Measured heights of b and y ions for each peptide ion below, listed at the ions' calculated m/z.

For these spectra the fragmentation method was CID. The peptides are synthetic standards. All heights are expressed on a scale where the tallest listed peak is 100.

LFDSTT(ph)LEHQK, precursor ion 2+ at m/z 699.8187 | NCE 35
261.160; 55 "b2",
275.171; 13 "y2",
327.682; 2 "y5^2+",
376.187; 39 "b3",
412.230; 54 "y3",
418.189; 4 "y6^2+",
463.219; 20 "b4",
468.713; 4 "y7^2+",
512.229; 64 "y8^2+",
541.273; 73 "y4",
562.737; 2 "b9^2+",
564.266; 9 "b5",
569.742; 100 "y9^2+",
626.766; 8 "b10^2+",
643.277; 72 "y10^2+",
654.357; 54 "y5",
745.280; 4 "b6",
835.371; 23 "y6",
858.365; 6 "b7",
936.419; 23 "y7",
987.407; 8 "b8",
1023.451; 39 "y8",
1124.466; 27 "b9",
1138.478; 52 "y9",
1252.525; 16 "b10"

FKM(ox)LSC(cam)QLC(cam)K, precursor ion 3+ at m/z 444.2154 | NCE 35
147.113; 15 "y1",
210.617; 3 "y3^2+",
212.107; 2 "b3^2+",
268.649; 3 "b4^2+",
274.647; 10 "y4^2+",
276.171; 28 "b2",
307.143; 43 "y2",
312.165; 47 "b5^2+",
354.662; 40 "y5^2+",
392.180; 43 "b6^2+",
398.178; 53 "y6^2+",
420.228; 100 "y3",
423.206; 76 "b3",
454.720; 5 "y7^2+",
456.209; 20 "b7^2+",
512.751; 11 "b8^2+",
528.238; 74 "y8^2+",
536.290; 41 "b4",
548.286; 92 "y4",
592.285; 92 "y9^2+",
623.322; 22 "b5",
708.317; 59 "y5",
783.353; 8 "b6",
795.349; 9 "y6",
911.411; 3 "b7",
1024.495; 3 "b8",
1055.468; 1 "y8"

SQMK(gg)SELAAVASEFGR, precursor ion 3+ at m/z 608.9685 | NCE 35
175.119; 1 "y1",
216.098; 4 "b2",
232.140; 8 "y2",
254.629; 1 "y4^2+",
298.145; 1 "y5^2+",
347.138; 4 "b3",
379.209; 54 "y3",
383.198; 7 "y7^2+",
418.717; 5 "y8^2+",
454.235; 4 "y9^2+",
459.721; 4 "b7^2+",
495.240; 20 "b8^2+",
508.251; 45 "y4",
510.777; 4 "y10^2+",
530.758; 56 "b9^2+",
575.299; 2 "y11^2+",
580.292; 100 "b10^2+",
589.276; 11 "b4",
595.283; 83 "y5",
615.811; 31 "b11^2+",
618.815; 5 "y12^2+",
659.327; 34 "b12^2+",
666.321; 76 "y6",
676.308; 4 "b5",
723.848; 32 "b13^2+",
739.884; 3 "y13^2+",
765.389; 23 "y7",
797.383; 20 "b14^2+",
805.351; 15 "b6",
825.893; 9 "b15^2+",
836.426; 10 "y8",
907.463; 3 "y9",
918.435; 6 "b7",
989.472; 7 "b8",
1060.509; 10 "b9",
1159.578; 2 "b10"

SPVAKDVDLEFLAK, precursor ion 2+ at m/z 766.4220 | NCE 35
218.150; 4 "y2",
284.160; 10 "b3",
331.234; 9 "y3",
355.198; 11 "b4",
418.232; 1 "y7^2+",
478.302; 48 "y4",
483.293; 8 "b5",
525.279; 2 "y9^2+",
527.774; 2 "b10^2+",
589.327; 3 "y10^2+",
598.320; 29 "b6",
601.309; 72 "b11^2+",
607.345; 16 "y5",
624.845; 1 "y11^2+",
657.851; 7 "b12^2+",
674.380; 2 "y12^2+",
693.369; 22 "b13^2+",
697.388; 14 "b7",
720.429; 60 "y6",
722.906; 5 "y13^2+",
812.415; 37 "b8",
835.456; 64 "y7",
925.499; 5 "b9",
934.524; 79 "y8",
1049.551; 100 "y9",
1054.542; 44 "b10",
1201.610; 22 "b11",
1314.694; 38 "b12",
1385.731; 45 "b13"

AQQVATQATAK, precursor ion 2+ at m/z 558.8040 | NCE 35
200.103; 37 "b2",
218.150; 13 "y2",
319.198; 25 "y3",
328.162; 40 "b3",
390.235; 17 "y4",
395.227; 2 "y8^2+",
427.230; 38 "b4",
459.256; 33 "y9^2+",
498.267; 30 "b5",
518.293; 24 "y5",
523.285; 15 "y10^2+",
599.315; 9 "b6",
619.341; 53 "y6",
690.378; 90 "y7",
727.373; 9 "b7",
789.446; 68 "y8",
798.410; 19 "b8",
899.458; 22 "b9",
917.505; 100 "y9",
970.495; 18 "b10"

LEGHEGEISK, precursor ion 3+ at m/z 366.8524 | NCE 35
147.113; 2 "y1",
219.111; 3 "b4^2+",
234.145; 5 "y2",
243.134; 18 "b2",
283.632; 3 "b5^2+",
331.671; 1 "y6^2+",
347.229; 4 "y3",
400.201; 8 "y7^2+",
428.712; 100 "y8^2+",
437.214; 7 "b4",
476.271; 2 "y4",
476.722; 1 "b9^2+",
493.233; 73 "y9^2+",
533.293; 6 "y5",
662.336; 5 "y6",
752.321; 1 "b7"

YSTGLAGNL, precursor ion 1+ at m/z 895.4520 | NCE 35
374.203; 12 "y4",
409.172; 3 "b4",
487.287; 17 "y5",
522.256; 31 "b5",
544.309; 23 "y6",
593.293; 44 "b6",
645.357; 72 "y7",
650.314; 17 "b7",
732.389; 6 "y8",
764.357; 100 "b8"